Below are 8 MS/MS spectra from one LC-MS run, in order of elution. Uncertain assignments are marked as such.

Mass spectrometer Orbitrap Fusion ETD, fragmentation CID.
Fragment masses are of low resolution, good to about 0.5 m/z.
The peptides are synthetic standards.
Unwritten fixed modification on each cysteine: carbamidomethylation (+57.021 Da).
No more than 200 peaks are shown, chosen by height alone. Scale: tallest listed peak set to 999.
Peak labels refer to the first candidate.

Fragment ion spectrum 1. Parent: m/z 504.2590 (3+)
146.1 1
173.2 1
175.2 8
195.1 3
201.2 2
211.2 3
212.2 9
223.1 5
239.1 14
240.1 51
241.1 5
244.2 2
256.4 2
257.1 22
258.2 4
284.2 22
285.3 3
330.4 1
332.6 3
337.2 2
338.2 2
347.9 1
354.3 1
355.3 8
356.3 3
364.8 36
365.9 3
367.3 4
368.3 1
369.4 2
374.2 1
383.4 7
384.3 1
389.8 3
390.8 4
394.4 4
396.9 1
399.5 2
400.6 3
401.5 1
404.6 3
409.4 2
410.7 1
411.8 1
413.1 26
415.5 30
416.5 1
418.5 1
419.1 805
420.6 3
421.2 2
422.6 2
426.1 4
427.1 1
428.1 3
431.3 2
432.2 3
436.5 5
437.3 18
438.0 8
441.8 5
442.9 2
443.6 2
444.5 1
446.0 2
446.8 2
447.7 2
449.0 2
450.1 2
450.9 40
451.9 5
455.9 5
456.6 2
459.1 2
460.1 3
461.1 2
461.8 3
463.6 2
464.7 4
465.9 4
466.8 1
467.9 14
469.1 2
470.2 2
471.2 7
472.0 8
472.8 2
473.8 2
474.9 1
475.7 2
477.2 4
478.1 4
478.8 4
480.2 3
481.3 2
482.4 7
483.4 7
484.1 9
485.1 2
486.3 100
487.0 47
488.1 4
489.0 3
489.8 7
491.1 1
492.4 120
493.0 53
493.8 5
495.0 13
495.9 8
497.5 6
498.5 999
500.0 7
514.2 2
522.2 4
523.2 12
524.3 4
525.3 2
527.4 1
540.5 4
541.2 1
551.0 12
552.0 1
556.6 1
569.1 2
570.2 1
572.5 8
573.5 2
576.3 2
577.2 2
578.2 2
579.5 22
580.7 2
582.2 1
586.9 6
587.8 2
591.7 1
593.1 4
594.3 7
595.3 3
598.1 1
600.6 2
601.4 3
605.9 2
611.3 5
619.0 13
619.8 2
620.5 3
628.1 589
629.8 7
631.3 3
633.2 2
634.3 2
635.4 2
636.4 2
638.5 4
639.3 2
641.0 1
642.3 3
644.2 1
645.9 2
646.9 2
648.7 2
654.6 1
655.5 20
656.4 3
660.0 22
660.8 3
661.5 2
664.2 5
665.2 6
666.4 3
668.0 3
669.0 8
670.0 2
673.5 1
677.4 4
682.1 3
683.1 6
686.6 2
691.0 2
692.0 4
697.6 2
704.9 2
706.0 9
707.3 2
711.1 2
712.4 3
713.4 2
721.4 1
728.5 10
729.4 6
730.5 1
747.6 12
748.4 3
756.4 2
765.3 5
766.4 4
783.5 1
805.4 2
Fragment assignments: 240.1 = b2-NH3, 257.1 = b2, 364.8 = y6++, 415.5 = y7++, 419.1 = y12+++, 450.9 = y8++, 486.3 = y9++ or y4-NH3, 498.5 = precursor-H2O+++, 579.5 = y11++, 628.1 = y12++, 660.0 = b13-H2O++
First choice: QQPGEAATPQAKER
Assignment confidence: 99%
Other possibilities: none
Formula: C62H103N21O23
Intensity explained: 74%

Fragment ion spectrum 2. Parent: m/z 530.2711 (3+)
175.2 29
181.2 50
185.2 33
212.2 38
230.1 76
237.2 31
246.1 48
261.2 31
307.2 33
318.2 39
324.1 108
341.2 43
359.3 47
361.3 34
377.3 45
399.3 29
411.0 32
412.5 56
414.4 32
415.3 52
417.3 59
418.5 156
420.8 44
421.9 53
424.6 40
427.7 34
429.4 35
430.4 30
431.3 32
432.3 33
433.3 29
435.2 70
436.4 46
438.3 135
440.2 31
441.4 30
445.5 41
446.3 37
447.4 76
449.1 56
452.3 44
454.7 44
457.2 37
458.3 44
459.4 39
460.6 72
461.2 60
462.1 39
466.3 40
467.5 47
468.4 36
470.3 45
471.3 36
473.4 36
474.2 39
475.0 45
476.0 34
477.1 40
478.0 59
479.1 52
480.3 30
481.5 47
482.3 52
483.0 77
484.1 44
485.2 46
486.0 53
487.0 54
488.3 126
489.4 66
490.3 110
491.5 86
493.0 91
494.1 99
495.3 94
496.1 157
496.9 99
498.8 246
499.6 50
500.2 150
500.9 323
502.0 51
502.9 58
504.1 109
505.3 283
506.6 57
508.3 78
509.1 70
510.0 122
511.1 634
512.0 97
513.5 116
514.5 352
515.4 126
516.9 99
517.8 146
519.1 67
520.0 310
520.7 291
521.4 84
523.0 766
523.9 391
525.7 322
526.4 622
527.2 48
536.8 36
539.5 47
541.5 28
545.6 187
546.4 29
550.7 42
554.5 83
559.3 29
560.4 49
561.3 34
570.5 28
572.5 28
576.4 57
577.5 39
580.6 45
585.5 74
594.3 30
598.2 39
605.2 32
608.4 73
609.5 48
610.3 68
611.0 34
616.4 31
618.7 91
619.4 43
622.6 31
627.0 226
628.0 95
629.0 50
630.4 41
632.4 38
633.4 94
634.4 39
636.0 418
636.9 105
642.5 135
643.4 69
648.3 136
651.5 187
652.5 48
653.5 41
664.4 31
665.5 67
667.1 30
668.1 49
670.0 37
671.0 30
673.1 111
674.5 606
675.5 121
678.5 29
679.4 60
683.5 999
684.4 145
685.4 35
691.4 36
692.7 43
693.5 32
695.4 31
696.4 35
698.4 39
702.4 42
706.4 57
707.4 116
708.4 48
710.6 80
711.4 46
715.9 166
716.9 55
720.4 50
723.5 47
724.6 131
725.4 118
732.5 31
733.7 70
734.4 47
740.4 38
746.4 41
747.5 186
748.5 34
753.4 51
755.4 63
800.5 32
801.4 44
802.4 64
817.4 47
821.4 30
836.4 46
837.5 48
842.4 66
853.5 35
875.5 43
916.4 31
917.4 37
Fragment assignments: nothing assigned
First choice: no peptide assigned

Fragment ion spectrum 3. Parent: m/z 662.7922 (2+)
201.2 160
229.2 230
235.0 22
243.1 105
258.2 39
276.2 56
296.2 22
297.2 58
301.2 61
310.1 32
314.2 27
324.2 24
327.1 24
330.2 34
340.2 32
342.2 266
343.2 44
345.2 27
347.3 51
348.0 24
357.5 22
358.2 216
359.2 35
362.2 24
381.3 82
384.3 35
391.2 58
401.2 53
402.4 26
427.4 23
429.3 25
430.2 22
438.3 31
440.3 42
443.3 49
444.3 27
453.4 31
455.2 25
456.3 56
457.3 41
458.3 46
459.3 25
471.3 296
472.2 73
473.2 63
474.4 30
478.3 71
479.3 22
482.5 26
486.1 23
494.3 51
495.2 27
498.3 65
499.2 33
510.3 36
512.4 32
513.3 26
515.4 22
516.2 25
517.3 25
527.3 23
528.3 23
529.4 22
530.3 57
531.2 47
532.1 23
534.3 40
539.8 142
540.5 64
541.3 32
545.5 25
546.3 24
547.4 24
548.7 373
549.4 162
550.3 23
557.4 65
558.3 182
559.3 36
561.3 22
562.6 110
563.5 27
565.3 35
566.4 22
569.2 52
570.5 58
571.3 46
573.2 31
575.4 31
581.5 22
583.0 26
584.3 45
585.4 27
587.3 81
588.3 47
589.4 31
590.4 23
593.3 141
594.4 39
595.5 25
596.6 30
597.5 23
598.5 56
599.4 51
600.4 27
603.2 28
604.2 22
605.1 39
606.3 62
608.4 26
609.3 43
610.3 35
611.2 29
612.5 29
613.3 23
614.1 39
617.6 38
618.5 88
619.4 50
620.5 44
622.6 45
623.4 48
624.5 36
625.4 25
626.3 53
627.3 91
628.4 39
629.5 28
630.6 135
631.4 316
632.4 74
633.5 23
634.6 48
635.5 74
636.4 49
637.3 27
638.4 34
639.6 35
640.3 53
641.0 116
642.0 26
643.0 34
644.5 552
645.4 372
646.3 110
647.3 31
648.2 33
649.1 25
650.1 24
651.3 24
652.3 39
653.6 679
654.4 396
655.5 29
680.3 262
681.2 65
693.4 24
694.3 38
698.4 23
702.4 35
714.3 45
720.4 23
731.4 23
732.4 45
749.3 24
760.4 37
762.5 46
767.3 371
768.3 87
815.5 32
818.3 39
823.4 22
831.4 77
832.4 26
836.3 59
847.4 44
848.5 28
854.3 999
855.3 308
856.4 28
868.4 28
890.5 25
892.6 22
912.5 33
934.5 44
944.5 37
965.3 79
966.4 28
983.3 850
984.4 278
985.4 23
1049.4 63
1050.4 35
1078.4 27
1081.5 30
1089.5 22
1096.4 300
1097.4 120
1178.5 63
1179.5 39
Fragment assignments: 201.2 = a2, 229.2 = b2, 276.2 = y2, 314.2 = a3, 324.2 = b3-H2O, 342.2 = b3, 391.2 = y3, 443.3 = a4, 471.3 = b4, 472.2 = b4 13C, 530.3 = a5, 539.8 = y10-H2O++, 548.7 = y10++, 558.3 = b5, 559.3 = b5 13C, 593.3 = y5, 594.4 = y5 13C, 627.3 = b6-H2O, 628.4 = b6-H2O 13C, 653.6 = precursor-H2O++, 680.3 = y6, 681.2 = y6 13C, 714.3 = b7-H2O, 732.4 = b7, 767.3 = y7, 768.3 = y7 13C, 836.3 = y8-H2O, 847.4 = b8, 848.5 = b8 13C, 854.3 = y8, 855.3 = y8 13C, 934.5 = b9, 983.3 = y9, 984.4 = y9 13C, 1049.4 = b10, 1050.4 = b10 13C, 1096.4 = y10, 1097.4 = y10 13C, 1178.5 = b11, 1179.5 = b11 13C
First choice: DLLESSSDSDEK
Assignment confidence: 99%
Other possibilities: none
Formula: C52H85N13O27
Intensity explained: 47%

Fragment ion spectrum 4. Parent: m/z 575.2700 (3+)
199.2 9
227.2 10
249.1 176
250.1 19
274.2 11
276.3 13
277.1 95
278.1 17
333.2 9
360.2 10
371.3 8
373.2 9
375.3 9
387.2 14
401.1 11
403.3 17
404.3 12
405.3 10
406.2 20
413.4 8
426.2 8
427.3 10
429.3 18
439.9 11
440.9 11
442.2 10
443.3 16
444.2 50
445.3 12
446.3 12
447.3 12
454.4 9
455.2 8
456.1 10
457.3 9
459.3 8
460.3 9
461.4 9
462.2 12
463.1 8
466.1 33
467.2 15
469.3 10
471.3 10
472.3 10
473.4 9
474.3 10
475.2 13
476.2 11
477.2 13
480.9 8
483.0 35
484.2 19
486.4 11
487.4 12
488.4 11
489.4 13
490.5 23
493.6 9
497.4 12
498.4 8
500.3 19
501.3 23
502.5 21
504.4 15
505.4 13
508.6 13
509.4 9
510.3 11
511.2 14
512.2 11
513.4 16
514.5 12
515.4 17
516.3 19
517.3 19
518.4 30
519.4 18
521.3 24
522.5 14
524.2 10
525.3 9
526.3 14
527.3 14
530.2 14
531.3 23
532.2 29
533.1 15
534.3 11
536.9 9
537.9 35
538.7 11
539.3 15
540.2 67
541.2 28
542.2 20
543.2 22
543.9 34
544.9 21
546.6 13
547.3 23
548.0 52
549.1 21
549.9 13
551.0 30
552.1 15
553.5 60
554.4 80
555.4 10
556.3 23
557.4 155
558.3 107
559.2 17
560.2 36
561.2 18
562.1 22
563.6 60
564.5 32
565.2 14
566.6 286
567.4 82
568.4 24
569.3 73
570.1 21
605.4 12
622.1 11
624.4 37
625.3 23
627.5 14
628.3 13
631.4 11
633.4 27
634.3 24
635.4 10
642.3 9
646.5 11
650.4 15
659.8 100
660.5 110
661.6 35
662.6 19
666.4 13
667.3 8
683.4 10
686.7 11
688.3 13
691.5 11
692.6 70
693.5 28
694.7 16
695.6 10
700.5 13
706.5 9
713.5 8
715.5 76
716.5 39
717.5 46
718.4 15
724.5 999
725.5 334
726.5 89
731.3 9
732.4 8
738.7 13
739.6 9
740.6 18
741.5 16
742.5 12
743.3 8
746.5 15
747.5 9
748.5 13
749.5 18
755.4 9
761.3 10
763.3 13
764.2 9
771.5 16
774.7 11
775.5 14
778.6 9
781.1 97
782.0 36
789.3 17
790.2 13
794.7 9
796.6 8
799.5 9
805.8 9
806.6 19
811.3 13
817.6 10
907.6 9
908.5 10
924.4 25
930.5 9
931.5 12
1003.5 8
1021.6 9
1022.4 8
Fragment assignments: 249.1 = a2, 277.1 = b2, 659.8 = y11++, 724.5 = y12++, 781.1 = y13++
First choice: YLEAM[Oxidation]AVIEHM[Oxidation]QEK
Assignment confidence: 80%
Other possibilities: none

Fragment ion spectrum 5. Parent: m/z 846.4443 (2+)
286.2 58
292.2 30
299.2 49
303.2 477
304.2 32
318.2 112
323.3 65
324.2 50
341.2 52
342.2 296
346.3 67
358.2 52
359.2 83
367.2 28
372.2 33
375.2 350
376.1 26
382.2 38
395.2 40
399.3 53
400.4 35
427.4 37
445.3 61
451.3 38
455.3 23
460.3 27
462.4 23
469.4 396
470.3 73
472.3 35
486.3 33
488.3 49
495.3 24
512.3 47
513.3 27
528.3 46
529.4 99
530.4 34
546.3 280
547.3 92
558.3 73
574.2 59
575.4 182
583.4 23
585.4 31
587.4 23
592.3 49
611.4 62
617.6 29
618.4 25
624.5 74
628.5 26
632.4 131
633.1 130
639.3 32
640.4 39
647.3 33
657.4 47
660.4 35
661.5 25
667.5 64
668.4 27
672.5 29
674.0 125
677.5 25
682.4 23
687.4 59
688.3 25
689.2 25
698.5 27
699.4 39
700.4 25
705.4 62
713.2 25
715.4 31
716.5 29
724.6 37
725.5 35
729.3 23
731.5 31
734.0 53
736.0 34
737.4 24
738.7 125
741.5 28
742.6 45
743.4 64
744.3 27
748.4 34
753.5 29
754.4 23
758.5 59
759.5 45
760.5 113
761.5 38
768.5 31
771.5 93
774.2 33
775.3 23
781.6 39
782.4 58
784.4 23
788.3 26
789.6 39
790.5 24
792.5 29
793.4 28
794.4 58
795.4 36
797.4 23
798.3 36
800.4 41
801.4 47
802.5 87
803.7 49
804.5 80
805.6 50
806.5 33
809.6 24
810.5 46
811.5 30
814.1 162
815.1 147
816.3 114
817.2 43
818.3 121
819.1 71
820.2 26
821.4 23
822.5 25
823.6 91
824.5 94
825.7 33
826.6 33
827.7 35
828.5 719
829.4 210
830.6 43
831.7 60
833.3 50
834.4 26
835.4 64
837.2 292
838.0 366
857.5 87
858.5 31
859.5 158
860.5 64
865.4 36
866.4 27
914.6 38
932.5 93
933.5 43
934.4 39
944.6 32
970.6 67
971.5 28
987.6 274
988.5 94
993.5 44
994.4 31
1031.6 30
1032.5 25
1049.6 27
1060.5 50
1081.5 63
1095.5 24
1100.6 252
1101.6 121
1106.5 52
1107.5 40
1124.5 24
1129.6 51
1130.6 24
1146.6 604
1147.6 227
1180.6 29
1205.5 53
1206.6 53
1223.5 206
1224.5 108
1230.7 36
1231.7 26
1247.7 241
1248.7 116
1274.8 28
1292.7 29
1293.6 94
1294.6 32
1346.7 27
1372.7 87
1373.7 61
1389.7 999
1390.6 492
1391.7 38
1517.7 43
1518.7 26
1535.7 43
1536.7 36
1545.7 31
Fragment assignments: 303.2 = y2, 382.2 = b3-NH3, 399.3 = b3, 495.3 = b4-NH3, 512.3 = b4, 546.3 = y4, 547.3 = y4 13C, 583.4 = a5, 611.4 = b5, 741.5 = b6-NH3, 748.4 = y6, 758.5 = b6, 818.3 = y7-NH3, 819.1 = y7-NH3 13C, 835.4 = y7, 857.5 = b7, 858.5 = b7 13C, 944.6 = b8, 1031.6 = b9, 1081.5 = y9, 1129.6 = b10-NH3, 1130.6 = b10-NH3 13C, 1146.6 = b10, 1147.6 = b10 13C, 1180.6 = y10, 1274.8 = b11, 1293.6 = y11, 1294.6 = y11 13C, 1372.7 = b12-NH3, 1373.7 = b12-NH3 13C, 1389.7 = b12, 1390.6 = b12 13C
First choice: RLEIVFVSSDQDQR
Assignment confidence: 99%
Other possibilities: none
Formula: C72H118N22O25
Intensity explained: 28%

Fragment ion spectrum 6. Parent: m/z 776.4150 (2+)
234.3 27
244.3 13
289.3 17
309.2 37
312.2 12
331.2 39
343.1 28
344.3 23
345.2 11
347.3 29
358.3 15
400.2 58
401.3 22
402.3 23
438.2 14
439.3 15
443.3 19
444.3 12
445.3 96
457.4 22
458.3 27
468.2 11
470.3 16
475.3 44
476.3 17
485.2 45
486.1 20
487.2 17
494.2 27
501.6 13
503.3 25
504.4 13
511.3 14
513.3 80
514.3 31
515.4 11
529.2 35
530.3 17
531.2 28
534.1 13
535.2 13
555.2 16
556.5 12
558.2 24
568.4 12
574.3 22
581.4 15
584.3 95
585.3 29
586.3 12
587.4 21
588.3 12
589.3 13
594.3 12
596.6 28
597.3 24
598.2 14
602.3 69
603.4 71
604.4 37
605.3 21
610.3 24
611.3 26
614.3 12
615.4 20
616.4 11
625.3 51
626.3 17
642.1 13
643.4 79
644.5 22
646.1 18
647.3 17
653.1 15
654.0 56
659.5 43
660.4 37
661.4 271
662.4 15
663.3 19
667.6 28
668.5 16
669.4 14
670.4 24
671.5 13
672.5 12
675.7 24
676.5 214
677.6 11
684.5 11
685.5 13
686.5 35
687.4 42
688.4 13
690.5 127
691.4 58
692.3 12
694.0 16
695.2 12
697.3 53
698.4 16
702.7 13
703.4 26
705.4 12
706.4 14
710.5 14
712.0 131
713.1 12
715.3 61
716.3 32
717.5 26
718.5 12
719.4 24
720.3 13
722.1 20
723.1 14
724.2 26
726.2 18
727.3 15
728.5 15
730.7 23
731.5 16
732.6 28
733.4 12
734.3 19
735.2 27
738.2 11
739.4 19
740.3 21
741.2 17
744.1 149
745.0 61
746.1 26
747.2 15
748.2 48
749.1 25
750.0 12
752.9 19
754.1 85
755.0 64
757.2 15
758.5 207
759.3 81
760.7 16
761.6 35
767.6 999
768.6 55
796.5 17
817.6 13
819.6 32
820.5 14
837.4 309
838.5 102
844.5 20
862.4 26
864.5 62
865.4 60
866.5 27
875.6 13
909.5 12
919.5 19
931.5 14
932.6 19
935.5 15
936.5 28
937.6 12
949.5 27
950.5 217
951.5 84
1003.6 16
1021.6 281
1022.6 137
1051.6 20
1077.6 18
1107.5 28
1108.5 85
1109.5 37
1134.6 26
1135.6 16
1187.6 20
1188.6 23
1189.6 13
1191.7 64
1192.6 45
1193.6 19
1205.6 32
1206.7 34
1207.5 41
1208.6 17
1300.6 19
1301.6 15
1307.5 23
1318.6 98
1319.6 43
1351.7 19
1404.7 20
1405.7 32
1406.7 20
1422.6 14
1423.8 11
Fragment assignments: 234.3 = y2, 343.1 = b3-H2O, 347.3 = y3, 400.2 = b4-H2O, 401.3 = b4-H2O 13C, 457.4 = y4-H2O, 458.3 = y4-NH3, 475.3 = y4, 476.3 = y4 13C, 503.3 = a5, 513.3 = b5-H2O, 514.3 = b5-H2O 13C, 531.2 = b5, 574.3 = a6, 584.3 = b6-H2O, 602.3 = b6, 603.4 = y5, 604.4 = y5 13C, 676.5 = y12++, 690.5 = y6, 691.4 = y6 13C, 697.3 = b7-H2O, 698.4 = b7-H2O 13C, 712.0 = y13++, 715.3 = b7, 716.3 = b7 13C, 767.6 = precursor-H2O++, 837.4 = y7, 838.5 = y7 13C, 862.4 = b8, 949.5 = b9, 950.5 = y8, 951.5 = y8 13C, 1021.6 = y9, 1022.6 = y9 13C, 1134.6 = y10, 1135.6 = y10 13C, 1187.6 = b11-H2O, 1188.6 = b11-NH3, 1189.6 = b11-NH3 13C, 1191.7 = y11, 1192.6 = y11 13C, 1205.6 = b11, 1318.6 = b12, 1319.6 = b12 13C
First choice: EACGLAIFSKQISK
Assignment confidence: 99%
Other possibilities: none
Formula: C68H114N18O21S
Intensity explained: 49%

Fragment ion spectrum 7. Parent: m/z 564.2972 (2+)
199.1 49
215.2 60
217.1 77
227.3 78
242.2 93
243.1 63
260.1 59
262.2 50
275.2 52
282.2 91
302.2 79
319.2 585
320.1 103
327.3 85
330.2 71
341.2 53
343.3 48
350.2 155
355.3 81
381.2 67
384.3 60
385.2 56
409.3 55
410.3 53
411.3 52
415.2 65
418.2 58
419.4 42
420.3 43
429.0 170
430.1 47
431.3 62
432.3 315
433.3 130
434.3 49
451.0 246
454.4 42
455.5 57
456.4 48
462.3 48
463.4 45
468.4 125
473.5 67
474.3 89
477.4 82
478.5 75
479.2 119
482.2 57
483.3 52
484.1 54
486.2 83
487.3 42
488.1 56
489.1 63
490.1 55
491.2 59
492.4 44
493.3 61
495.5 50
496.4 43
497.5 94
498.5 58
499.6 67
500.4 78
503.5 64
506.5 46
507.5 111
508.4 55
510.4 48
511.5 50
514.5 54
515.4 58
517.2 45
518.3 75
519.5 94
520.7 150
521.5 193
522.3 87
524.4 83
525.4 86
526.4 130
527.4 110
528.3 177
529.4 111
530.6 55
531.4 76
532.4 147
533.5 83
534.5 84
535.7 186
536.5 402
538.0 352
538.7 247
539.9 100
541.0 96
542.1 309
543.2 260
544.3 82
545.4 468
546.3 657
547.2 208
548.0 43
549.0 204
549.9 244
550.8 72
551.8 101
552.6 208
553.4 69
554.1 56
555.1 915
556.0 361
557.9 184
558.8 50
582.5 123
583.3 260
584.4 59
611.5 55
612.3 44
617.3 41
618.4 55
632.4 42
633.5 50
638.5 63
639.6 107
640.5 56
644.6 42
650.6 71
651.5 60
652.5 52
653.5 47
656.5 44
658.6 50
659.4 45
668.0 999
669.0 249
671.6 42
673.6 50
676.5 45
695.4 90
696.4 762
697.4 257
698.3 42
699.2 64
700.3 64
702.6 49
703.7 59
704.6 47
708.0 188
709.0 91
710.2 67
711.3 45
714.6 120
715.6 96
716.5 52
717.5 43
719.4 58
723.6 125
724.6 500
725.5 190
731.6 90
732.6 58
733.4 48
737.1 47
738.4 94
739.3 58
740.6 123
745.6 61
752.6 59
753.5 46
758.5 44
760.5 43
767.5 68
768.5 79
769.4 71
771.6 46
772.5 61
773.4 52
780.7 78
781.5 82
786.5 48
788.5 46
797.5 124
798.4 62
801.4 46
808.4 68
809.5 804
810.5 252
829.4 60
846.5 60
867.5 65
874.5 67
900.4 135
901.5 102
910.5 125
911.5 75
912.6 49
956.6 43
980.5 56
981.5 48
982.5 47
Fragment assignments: nothing assigned
First choice: none found

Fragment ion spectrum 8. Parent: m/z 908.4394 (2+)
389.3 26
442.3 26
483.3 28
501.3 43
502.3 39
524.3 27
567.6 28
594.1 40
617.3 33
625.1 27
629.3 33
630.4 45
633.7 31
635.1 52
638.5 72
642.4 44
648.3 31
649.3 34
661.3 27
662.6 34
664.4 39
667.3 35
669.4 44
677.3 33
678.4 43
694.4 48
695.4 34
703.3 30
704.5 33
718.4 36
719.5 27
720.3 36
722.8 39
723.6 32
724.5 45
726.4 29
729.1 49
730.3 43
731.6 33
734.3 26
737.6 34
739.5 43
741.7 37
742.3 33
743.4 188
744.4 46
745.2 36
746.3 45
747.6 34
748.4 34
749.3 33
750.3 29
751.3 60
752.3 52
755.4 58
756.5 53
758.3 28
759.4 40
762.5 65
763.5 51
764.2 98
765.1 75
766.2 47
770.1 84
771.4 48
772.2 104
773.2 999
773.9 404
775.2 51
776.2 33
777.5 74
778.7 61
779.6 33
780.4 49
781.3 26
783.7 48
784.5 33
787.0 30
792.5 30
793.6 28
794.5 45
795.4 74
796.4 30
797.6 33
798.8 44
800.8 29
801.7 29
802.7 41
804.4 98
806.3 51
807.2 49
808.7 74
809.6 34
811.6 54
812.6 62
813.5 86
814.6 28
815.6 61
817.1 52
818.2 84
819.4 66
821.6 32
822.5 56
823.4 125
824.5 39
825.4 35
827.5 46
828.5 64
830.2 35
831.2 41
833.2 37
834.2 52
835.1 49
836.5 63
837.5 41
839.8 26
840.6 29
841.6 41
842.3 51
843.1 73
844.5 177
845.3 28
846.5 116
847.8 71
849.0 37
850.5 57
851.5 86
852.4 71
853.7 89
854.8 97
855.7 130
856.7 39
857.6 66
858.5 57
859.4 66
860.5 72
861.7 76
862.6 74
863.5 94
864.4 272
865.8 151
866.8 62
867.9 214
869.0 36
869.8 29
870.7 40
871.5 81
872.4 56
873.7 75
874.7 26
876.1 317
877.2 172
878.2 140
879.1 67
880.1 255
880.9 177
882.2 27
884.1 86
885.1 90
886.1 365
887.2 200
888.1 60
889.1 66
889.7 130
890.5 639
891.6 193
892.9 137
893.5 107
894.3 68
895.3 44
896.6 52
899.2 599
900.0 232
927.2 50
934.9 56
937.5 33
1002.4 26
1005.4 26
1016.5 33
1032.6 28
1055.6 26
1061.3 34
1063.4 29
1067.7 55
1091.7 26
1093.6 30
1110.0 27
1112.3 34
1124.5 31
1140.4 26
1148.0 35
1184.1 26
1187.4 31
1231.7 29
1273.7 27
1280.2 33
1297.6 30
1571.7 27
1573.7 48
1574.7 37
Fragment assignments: nothing assigned
First choice: unknown